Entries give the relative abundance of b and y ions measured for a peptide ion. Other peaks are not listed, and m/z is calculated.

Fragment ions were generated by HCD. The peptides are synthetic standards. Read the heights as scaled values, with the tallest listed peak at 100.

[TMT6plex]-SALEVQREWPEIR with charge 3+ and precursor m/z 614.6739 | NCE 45
175.119 [100] [y1]
257.653 [2] [y4++]
288.203 [93] [y2]
317.202 [21] [b1]
388.239 [50] [b2]
417.246 [4] [y3]
501.323 [50] [b3]
507.301 [15] [b7++]
514.298 [34] [y4]
571.822 [20] [b8++]
606.828 [5] [y9++]
630.366 [82] [b4]
664.862 [8] [b9++]
700.378 [23] [y5]
713.388 [2] [b10++]
727.891 [1] [y11++]
729.434 [19] [b5]
777.909 [6] [b11++]
829.420 [12] [y6]
834.451 [2] [b12++]
857.493 [9] [b6]
985.521 [3] [y7]
1142.637 [3] [b8]
1212.648 [1] [y9]

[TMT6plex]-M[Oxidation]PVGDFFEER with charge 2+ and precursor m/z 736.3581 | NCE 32
175.119 [40] [y1]
304.162 [58] [y2]
377.206 [40] [b1]
433.204 [2] [y3]
474.258 [1] [b2]
548.259 [4] [y9++]
573.327 [4] [b3]
580.273 [3] [y4]
727.341 [83] [y5]
745.375 [16] [b5]
842.368 [4] [y6]
892.444 [8] [b6]
899.389 [14] [y7]
998.458 [5] [y8]
1039.512 [5] [b7]
1095.510 [100] [y9]
1168.555 [7] [b8]
1297.597 [3] [b9]

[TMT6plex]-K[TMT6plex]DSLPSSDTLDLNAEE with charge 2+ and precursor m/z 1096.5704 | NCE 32
277.103 [2] [y2]
348.140 [1] [y3]
462.183 [1] [y4]
587.428 [3] [b1]
644.861 [28] [b8++]
695.385 [19] [b9++]
702.455 [13] [b2]
751.927 [11] [b10++]
789.487 [6] [b3]
809.440 [100] [b11++]
865.982 [20] [b12++]
902.571 [19] [b4]
923.004 [25] [b13++]
958.522 [11] [b14++]
1023.044 [5] [b15++]
1086.656 [2] [b6]
1173.688 [1] [b7]
1288.715 [5] [b8]
1290.570 [1] [y12]
1389.763 [2] [b9]
1502.847 [2] [b10]
1617.874 [3] [b11]